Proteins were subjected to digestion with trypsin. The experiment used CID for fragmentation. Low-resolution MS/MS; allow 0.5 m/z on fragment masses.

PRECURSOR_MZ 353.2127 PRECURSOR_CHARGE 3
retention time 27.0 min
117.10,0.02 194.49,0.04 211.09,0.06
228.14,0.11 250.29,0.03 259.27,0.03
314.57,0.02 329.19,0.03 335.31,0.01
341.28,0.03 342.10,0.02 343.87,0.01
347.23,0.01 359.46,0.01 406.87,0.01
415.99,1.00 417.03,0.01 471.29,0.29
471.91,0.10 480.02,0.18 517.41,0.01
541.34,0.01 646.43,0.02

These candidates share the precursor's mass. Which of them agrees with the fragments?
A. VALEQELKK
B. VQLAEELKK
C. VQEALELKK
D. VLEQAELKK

Answer: B

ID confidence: secure
Ion assignments: 517.41 is y_4; 259.27 is y_4^2; 646.43 is y_5; 415.99 is y_7^2; 480.02 is y_8^2; 228.14 is b_2; 341.28 is b_3; 541.34 is b_5; 250.29 is y_4-H2O^2; 211.09 is b_2-NH3